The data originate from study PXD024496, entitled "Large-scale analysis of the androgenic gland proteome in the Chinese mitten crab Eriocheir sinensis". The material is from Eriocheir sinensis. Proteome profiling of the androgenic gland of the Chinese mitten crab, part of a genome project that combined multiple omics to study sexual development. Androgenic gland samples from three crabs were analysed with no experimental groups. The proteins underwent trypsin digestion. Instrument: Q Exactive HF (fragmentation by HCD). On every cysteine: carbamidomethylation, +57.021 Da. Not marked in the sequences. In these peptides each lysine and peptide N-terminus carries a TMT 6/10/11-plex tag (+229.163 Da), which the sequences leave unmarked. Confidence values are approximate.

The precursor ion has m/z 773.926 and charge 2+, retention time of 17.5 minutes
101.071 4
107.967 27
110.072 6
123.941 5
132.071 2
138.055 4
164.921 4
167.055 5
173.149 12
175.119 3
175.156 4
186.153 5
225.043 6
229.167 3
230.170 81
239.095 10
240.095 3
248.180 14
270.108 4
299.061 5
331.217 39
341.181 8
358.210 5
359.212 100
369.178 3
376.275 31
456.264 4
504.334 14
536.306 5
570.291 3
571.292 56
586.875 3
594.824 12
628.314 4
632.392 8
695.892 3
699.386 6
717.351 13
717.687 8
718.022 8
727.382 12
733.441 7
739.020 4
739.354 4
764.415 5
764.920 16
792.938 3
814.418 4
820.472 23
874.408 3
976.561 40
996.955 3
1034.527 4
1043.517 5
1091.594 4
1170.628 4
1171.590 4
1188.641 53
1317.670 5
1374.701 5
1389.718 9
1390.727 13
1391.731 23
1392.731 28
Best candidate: EPDGVSTQQK
Assignment confidence: 99%
Modified residues: only the fixed ones | Chemical formula: C60[13C]8H113N15[15N]2O23 | Calculated mass: 1545.8404 Da | Bonds covered: 9 of 9 | Source protein: Cryptocyanin (A0A0A6ZD98) | Neutral mass: 1545.837 Da | Residues the ladder does not order: none
Fragment annotation: 359.212 -> b1; 230.170 -> tag ion; 571.292 -> b3; 1188.641 -> y9; 976.561 -> y7; 331.217 -> a1; 376.275 -> y1; 820.472 -> y5; 764.920 -> p-H2O²⁺; 504.334 -> y2; 594.824 -> y9²⁺; 727.382 -> b5; 632.392 -> y3; 733.441 -> y4; 699.386 -> a5; 1043.517 -> b8; 628.314 -> b4; 101.071 -> imm(Q); 270.108 -> internal PDG; 1091.594 -> y8; 814.418 -> b6; 456.264 -> b2; 1170.628 -> y9-H2O; 369.178 -> internal PDGV